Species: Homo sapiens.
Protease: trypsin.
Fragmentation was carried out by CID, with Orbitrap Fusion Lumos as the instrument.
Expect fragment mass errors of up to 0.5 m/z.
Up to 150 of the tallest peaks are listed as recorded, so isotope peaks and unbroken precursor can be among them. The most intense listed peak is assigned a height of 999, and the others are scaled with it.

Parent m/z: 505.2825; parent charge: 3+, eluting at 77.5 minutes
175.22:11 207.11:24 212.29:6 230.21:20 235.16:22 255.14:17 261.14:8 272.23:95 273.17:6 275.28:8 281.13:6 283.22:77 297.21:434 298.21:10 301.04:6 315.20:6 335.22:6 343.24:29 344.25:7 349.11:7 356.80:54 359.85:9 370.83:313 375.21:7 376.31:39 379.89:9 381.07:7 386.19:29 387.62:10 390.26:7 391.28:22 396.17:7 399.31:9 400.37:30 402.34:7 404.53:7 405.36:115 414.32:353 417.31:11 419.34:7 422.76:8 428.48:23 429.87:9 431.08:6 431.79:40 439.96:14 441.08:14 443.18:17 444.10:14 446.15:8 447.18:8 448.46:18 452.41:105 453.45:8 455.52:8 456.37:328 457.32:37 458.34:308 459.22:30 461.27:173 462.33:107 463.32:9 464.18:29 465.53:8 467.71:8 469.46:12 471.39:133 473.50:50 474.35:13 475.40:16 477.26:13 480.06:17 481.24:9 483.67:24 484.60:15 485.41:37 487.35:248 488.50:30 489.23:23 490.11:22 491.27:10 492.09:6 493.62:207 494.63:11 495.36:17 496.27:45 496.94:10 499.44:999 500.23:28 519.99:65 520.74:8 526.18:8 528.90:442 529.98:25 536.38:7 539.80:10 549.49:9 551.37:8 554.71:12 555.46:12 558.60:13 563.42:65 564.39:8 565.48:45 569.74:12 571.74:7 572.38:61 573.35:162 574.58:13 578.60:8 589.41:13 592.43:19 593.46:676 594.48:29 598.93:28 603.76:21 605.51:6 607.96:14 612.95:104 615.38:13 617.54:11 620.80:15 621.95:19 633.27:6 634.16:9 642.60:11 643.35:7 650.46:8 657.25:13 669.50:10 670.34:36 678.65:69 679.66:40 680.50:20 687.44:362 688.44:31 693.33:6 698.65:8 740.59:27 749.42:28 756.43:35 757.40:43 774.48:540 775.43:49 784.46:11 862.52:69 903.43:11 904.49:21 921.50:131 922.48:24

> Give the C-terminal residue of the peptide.
It is arginine (R).

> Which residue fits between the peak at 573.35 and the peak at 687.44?
The gap amounts to 114.09; the matching residue is asparagine (N) at residue mass 114.04.

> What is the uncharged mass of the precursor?
It is 1512.826 Da, since (m/z − 1.00728) × 3 gives that value.

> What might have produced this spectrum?
[+229.1629]-LLHFSNDSVPR
Probability: 0.99

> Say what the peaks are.
272.23,y2
297.21,b3++
343.24,b1
370.83,b4++
405.36,b5-H2O++
414.32,b5++
428.48,a2
452.41,y8-H2O++
456.37,b2
457.32,b2 iso1
458.34,y4
459.22,y4 iso1
461.27,y8++
471.39,b6++
499.44,precursor-H2O+++
528.90,b7++
565.48,a3
572.38,b8++
573.35,y5
593.46,b3
594.48,b3 iso1
612.95,b9-H2O++
687.44,y6
688.44,y6 iso1
740.59,b4
756.43,y7-H2O
774.48,y7
775.43,y7 iso1
921.50,y8
922.48,y8 iso1

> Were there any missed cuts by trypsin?
None present.